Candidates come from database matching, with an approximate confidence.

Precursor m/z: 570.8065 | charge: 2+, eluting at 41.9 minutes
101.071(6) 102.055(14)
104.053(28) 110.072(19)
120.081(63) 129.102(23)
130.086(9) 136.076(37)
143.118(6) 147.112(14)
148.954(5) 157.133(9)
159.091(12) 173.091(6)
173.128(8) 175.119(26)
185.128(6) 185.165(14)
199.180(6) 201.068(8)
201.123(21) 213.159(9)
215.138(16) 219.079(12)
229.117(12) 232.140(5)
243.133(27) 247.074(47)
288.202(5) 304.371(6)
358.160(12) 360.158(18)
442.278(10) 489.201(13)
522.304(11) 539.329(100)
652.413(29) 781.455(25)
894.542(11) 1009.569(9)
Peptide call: MDIELPPGLR
Conf.: very high, 99%
Modified residues: none
Formula: C50H85N13O15S
Theoretical neutral mass: 1139.6009 Da
Precursor error: -2.1 ppm
Share of listed intensity explained: 62%
Cleavages seen: 8 of 9
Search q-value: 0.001
From protein: DUF1995 domain-containing protein (PCOR1329_LOCUS85181, A0ABN9YHY0)
Peak identities:
101.071(6) [none] 102.055(14) [immonium E]
104.053(28) [immonium M] 110.072(19) [none]
120.081(63) [none] 129.102(23) [none]
130.086(9) [none] 136.076(37) [none]
143.118(6) [none] 147.112(14) [none]
148.954(5) [none] 157.133(9) [none]
159.091(12) [none] 173.091(6) [none]
173.128(8) [none] 175.119(26) [y1]
185.128(6) [none] 185.165(14) [none]
199.180(6) [none] 201.068(8) [none]
201.123(21) [internal DI-CO] 213.159(9) [none]
215.138(16) [internal IE-CO] 219.079(12) [a2]
229.117(12) [internal DI] 232.140(5) [none]
243.133(27) [internal IE] 247.074(47) [b2]
288.202(5) [y2] 304.371(6) [none]
358.160(12) [internal DIE] 360.158(18) [b3]
442.278(10) [y4] 489.201(13) [b4]
522.304(11) [y5-NH3] 539.329(100) [y5]
652.413(29) [y6] 781.455(25) [y7]
894.542(11) [y8] 1009.569(9) [y9]

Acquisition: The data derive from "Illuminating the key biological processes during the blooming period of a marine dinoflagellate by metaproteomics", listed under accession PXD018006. The sample was prepared from Prorocentrum donghaiense. Conditions of this sample: material: cells (field phytoplankton); setting: coastal sea, dinoflagellate bloom area; extract: tryptic peptides, high-pH reversed-phase fraction. The proteins had been digested by trypsin. Mass spectrometer Q Exactive HF, fragmentation HCD.